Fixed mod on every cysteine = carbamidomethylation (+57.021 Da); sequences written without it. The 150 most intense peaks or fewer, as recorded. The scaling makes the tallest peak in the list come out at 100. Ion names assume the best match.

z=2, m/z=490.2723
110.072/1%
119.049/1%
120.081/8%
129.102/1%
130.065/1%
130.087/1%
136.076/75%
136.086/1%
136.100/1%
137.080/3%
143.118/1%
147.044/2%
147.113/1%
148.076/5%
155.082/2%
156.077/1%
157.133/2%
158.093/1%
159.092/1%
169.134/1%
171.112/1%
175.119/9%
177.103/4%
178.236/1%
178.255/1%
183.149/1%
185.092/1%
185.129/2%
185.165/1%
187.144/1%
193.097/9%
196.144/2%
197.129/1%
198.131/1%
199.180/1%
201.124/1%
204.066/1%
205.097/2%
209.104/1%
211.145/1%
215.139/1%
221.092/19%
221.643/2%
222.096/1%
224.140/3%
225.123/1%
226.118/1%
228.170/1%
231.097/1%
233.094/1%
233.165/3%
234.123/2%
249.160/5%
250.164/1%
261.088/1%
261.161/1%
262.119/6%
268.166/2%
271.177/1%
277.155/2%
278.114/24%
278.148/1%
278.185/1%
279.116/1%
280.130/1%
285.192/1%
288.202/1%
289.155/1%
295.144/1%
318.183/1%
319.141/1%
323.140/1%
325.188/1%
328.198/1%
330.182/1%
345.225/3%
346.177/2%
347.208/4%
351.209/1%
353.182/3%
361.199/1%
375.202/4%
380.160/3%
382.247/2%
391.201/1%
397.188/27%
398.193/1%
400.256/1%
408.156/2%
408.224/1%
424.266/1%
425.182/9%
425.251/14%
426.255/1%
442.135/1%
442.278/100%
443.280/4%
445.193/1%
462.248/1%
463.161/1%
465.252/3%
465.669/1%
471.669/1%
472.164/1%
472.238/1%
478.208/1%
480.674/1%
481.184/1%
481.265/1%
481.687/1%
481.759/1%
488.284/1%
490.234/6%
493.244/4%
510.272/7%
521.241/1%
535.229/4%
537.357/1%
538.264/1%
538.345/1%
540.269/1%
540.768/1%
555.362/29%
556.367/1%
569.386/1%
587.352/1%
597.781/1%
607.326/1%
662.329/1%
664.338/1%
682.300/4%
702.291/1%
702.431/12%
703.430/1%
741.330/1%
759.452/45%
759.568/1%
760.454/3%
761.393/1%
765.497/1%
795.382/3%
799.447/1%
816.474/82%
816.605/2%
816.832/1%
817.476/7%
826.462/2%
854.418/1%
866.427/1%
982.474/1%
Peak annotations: 442.278 [y4], 816.474 [y8], 136.076 [immonium Y], 759.452 [y7], 555.362 [y5], 397.188 [a4], 278.114 [b3], 221.092 [b2], 425.251 [y4-NH3], 702.431 [y6], 175.119 [y1], 193.097 [a2], 425.182 [b4], 120.081 [immonium F], 817.476 [y8 isotope], 510.272 [a5], 262.119 [int(GGF)], 443.280 [y4 isotope], 375.202 [int(GGFI)], 177.103 [int(GF-CO)], 760.454 [y7 isotope], 233.165 [int(FI-CO)], 345.225 [y3], 137.080 [immonium Y isotope], 221.643 [y4 2+], 268.166 [int(IPG)], 205.097 [int(GF)], 155.082 [int(PG)], 556.367 [y5 isotope], 424.266 [y4-H2O], 398.193 [a4 isotope], 261.161 [int(FI)], 158.093 [y1-NH3], 481.759 [prec-NH3 2+], 183.149 [int(IP-CO)], 328.198 [y3-NH3], 271.177 [y2-NH3], 288.202 [y2], 279.116 [b3 isotope], 426.255 [y4-NH3 isotope], 318.183 [int(GFI)], 703.430 [y6 isotope], 211.145 [int(IP)], 799.447 [y8-NH3], 538.264 [b5], 481.265 [prec-H2O 2+], 171.112 [int(GL)], 278.185 [y5 2+], 222.096 [b2 isotope], 143.118 [int(GL-CO)]
Peptide call: YGGFIPGLR
Conf.: 99%
Modified residues: none; Precursor error: +1.4 ppm; Share of listed intensity explained: 81%; Cleavages seen: 8 of 8; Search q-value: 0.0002; Residues the ladder does not order: none

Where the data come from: Biological source: Moorella thermoacetica ATCC 39073. Proteolysis was carried out with trypsin. Instrument and fragmentation method: Orbitrap Fusion Lumos, HCD.